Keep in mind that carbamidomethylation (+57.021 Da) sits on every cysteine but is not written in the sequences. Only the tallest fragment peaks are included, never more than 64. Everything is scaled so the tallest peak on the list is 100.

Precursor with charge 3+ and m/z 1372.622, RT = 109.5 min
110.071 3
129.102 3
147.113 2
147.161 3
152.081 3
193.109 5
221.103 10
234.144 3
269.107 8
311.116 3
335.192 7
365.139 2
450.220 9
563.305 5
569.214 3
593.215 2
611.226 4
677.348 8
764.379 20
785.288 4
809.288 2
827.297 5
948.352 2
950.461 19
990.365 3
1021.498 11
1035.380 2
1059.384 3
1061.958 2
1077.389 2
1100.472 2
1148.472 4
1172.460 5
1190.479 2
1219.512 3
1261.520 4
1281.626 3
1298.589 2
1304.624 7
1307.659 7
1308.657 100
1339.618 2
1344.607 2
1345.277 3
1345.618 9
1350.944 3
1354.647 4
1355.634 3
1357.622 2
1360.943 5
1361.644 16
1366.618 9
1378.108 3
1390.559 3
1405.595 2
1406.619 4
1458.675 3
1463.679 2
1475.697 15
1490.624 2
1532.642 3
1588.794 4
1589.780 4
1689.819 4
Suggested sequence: [Acetyl]-HMNADTDYSIAEAAFNKGETAM[Oxidation]TINGPWAWSNIDTSK
Confidence: long shot, 30%
Other possibilities: -
Precursor neutral mass: 4114.844 Da
Fragment ions:
mz,ion
147.113,y1
234.144,y2
335.192,y3
450.220,y4
563.305,y5
677.348,y6
764.379,y7
950.461,y8
1021.498,y9
1304.624,y11
1361.644,y12
1475.697,y13
1588.794,y14
1689.819,y15
1463.679,y27 2+
311.116,b2
611.226,b5
827.297,b7
990.365,b8
1077.389,b9
1190.479,b10
1261.520,b11
1390.559,b12
1532.642,b14
1378.108,b25 2+
1406.619,b26 2+
129.102,y1-H2O
1344.607,y12-NH3
1458.675,y13-NH3
1354.647,y25-H2O 2+
593.215,b5-H2O
809.288,b7-H2O
1059.384,b9-H2O
1172.460,b10-H2O
152.081,a1
1366.618,parent-H2O 3+
110.071,imm(H)

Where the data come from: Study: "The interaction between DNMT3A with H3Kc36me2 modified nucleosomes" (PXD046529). The sample originates from Homo sapiens. The sample: material: recombinant DNMT3A1 (1-427) in complex with H3Kc36me2 nucleosomes; treatment: EDC/sulfo-NHS cross-linking; extract: gel bands above DNMT3A1 1-427, tryptic digest. The digesting enzyme was trypsin. Tandem mass spectra were obtained on Orbitrap Fusion Lumos.